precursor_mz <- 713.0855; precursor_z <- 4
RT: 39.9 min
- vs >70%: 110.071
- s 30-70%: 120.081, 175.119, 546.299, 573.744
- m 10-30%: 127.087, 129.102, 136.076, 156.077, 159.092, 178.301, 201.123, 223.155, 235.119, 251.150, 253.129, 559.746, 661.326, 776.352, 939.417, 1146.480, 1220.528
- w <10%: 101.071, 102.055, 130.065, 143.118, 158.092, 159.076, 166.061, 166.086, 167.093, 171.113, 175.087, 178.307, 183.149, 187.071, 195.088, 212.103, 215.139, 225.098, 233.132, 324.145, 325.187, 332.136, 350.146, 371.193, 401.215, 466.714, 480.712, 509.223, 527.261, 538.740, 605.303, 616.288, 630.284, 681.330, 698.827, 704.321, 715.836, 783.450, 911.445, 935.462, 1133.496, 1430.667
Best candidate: DPHLEQLSHTFNPLSGHYDDGGVSAR
Certainty: 90%
Elemental formula: C123H181N37O42
Theoretical neutral mass: 2848.3165 Da
Mass error: -1.3 ppm
Share of listed intensity explained: 59%
Backbone bonds with an ion: 10 of 25
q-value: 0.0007
Protein match: Tyrosinase copper-binding domain-containing protein (O3P69_015363, A0AAW0T582)
Protein positions: 51-76
Protein's organism: Scylla paramamosain
Observed mass: 2848.313 Da
What each peak is:
- 101.07: imm. Q
- 102.06: imm. E
- 110.07: imm. H
- 120.08: imm. F
- 136.08: imm. Y
- 158.09: y1-NH3
- 159.08: int SA
- 167.09: int GH-CO
- 175.12: y1
- 195.09: int GH
- 201.12: int LS
- 212.10: int NP
- 223.16: int HL-CO
- 225.10: int SH
- 235.12: int PH
- 251.15: int HL
- 325.19: int NPL
- 332.14: b3-H2O
- 350.15: b3
- 371.19: int LEQ
- 538.74: y10++
- 546.30: y6
- 605.30: int PHLEQ
- 661.33: y7
- 715.84: y14++
- 776.35: y8
- 939.42: y9
- 1133.50: y11
- 1220.53: y12
- 1430.67: y14

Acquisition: Sample species: Scylla paramamosain. The protein sample was treated with trypsin for digestion. The measurements used Orbitrap Fusion Lumos as the mass spectrometer and HCD for fragmentation.